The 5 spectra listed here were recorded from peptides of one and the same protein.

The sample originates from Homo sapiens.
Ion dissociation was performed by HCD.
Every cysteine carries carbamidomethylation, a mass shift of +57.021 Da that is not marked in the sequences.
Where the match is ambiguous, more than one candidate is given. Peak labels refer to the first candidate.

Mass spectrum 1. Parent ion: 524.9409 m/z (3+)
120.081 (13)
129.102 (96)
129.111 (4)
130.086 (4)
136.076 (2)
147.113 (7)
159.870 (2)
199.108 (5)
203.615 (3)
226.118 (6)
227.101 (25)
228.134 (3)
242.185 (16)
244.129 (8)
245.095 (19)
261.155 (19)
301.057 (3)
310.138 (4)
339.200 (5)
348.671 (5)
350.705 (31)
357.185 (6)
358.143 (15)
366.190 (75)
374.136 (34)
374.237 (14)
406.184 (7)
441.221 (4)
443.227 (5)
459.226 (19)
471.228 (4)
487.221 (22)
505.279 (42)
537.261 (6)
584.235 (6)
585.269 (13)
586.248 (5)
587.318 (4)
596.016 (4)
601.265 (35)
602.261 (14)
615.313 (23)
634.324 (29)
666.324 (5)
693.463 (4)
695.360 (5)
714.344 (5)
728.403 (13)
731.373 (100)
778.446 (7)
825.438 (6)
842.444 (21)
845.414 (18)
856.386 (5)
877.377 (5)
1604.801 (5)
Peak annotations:
731.373,y6
129.102,y1-H2O
366.190,y6^2+
505.279,y4
601.265,int. PM[Oxidation]EIN
374.136,int. PM[Oxidation]E
634.324,y5
227.101,int. PE
615.313,b5
487.221,int. PM[Oxidation]EI
842.444,b7
261.155,y2
245.095,int. PM[Oxidation]
845.414,y7
242.185,b2
358.143,int. PEM
374.237,y3
728.403,b6
585.269,int. PEMLN
244.129,y2-NH3
147.113,y1
778.446,b7-CH4SO
357.185,y6-H2O^2+
666.324,y11^2+
199.108,int. PE-CO
714.344,y6-NH3
587.318,a5
130.086,y1-NH3
471.228,int. PEML
228.134,int. IN
Proposed peptide: LKPM[Oxidation]EINPEMLNK [99%]

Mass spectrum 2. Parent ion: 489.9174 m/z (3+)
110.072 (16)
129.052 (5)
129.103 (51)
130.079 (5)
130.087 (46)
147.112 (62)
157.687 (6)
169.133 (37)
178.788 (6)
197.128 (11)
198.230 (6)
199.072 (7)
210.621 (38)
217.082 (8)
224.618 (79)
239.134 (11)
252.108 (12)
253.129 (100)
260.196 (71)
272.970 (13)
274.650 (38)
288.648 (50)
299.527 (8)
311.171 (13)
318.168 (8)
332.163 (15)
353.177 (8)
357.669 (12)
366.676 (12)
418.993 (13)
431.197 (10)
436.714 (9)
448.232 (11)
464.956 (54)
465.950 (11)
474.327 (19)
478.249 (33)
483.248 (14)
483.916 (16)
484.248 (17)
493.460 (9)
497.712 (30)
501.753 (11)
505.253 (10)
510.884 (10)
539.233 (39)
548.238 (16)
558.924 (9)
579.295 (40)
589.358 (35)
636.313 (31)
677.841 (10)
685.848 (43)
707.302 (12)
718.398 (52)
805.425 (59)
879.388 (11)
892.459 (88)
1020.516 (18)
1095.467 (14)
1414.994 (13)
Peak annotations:
253.129,b5^2+
892.459,y8
224.618,b4^2+
260.196,y2
147.112,y1
805.425,y7
718.398,y6
129.103,y1-H2O
288.648,b6^2+
130.087,y1-NH3
685.848,y13^2+
579.295,y11^2+
539.233,b11-H2O^2+
169.133,a2
589.358,y5
636.313,y12^2+
497.712,b10^2+
474.327,y4
1020.516,y10
484.248,precursor-NH3^3+
483.916,precursor-H2O^3+
110.072,immonium H
548.238,b11^2+
332.163,b7^2+
1095.467,b11
311.171,b3
252.108,int. NH
366.676,b8-H2O^2+
879.388,b9
501.753,y10-H2O^2+
448.232,b4
197.128,b2
505.253,b5
217.082,int. SE
199.072,int. SE-H2O
Proposed peptide: PVNHGASSEDTLLK [99%]

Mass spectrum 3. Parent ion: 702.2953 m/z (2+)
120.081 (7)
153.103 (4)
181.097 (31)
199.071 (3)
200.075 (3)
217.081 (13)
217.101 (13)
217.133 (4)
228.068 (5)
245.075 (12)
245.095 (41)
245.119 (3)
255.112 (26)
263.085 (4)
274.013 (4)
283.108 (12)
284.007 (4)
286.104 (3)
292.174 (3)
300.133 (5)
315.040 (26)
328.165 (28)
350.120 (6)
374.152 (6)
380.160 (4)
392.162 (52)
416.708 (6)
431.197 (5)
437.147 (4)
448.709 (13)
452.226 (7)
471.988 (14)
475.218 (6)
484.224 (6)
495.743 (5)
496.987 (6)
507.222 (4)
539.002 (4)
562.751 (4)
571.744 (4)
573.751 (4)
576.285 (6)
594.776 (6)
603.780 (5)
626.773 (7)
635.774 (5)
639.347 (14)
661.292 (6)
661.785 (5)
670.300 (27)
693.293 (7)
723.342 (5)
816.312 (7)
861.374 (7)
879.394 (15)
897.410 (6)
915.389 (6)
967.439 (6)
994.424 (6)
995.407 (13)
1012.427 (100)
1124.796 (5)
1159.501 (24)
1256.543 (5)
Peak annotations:
1012.427,y10
392.162,b3
245.095,b2
181.097,b2-CH4SO
328.165,b3-CH4SO
670.300,precursor-CH4SO^2+
1159.501,y11
879.394,b8-NH3
217.081,int. SE
217.101,a2
995.407,y10-NH3
448.709,b8^2+
245.075,y2-H2O
120.081,immonium F
693.293,precursor-H2O^2+
816.312,y8
626.773,b12-H2O^2+
374.152,b3-H2O
576.285,int. PVNHGA
994.424,y10-H2O
484.224,b9^2+
475.218,b9-H2O^2+
967.439,b9
350.120,y3
915.389,y9
1256.543,y12
635.774,b12^2+
571.744,y11-NH3^2+
562.751,b11-NH3^2+
437.147,y4
263.085,y2
199.071,int. SE-H2O
Proposed peptide: M[Oxidation]PFPVNHGASSED [99%]

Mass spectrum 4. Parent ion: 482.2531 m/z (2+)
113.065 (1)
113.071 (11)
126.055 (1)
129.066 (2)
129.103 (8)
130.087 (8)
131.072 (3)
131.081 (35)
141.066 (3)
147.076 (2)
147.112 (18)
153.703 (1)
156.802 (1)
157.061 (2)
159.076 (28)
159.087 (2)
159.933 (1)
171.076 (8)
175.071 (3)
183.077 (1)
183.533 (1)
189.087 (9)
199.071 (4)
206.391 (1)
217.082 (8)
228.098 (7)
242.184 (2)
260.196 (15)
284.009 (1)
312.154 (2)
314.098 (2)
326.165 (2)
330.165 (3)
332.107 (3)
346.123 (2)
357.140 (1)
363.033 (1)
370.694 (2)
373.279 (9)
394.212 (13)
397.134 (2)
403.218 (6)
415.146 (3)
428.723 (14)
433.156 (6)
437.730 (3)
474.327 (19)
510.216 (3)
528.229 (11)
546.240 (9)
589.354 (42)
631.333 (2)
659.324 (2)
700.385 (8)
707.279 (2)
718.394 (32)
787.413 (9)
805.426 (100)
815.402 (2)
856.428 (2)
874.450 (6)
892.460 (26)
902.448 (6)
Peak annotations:
805.426,y7
589.354,y5
131.081,a2
718.394,y6
159.076,b2
892.460,y8
474.327,y4
147.112,y1
260.196,y2
394.212,y7-H2O^2+
787.413,y7-H2O
373.279,y3
189.087,int. SE-CO
217.082,int. SE
129.103,y1-H2O
700.385,y6-H2O
130.087,y1-NH3
228.098,b3-H2O
403.218,y7^2+
433.156,int. SEDT
874.450,y8-H2O
199.071,int. SE-H2O
332.107,int. SED
175.071,int. SS
330.165,int. DTL
437.730,y8-H2O^2+
141.066,b2-H2O
312.154,int. DTL-H2O
147.076,int. SS-CO
314.098,int. SED-H2O
157.061,int. SS-H2O
242.184,y2-H2O
346.123,int. EDT
357.140,b4-H2O
Proposed peptide: ASSEDTLLK [99%]

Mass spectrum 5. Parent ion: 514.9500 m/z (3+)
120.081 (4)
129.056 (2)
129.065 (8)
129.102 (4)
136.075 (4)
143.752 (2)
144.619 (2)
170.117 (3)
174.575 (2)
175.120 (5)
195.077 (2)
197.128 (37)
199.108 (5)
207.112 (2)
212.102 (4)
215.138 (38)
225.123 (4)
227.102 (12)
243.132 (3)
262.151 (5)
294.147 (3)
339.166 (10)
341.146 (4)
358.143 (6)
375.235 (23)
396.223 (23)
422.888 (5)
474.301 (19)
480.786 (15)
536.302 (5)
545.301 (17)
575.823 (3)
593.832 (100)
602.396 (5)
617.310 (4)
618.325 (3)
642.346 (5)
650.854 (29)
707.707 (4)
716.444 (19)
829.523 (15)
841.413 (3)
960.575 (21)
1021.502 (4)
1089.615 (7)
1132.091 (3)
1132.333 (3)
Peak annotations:
593.832,y10^2+
215.138,a2
650.854,y11^2+
396.223,y10^3+
375.235,y3
960.575,y8
716.444,y6
474.301,y4
545.301,y9^2+
480.786,y8^2+
829.523,y7
227.102,int. PE
339.166,b3-H2O
1089.615,y9
358.143,int. PEM
642.346,y11-NH3^2+
602.396,y5
199.108,int. PE-CO
536.302,y9-H2O^2+
175.120,y1
262.151,y2
225.123,b2-H2O
341.146,int. NPE
212.102,int. NP
243.132,b2
Proposed peptide: EINPEMLNKVLSR [90%]

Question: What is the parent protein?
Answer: Ubiquitin carboxyl-terminal hydrolase isozyme L1 (UCHL1, P09936).

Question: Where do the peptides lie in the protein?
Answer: LKPMEINPEMLNK (3-15), EINPEMLNKVLSR (7-19), MPFPVNHGASSED (179-191), PVNHGASSEDTLLK (182-195), ASSEDTLLK (187-195).

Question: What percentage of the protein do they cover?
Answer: Residues covered: 34; residues in the protein: 223; coverage: 15%.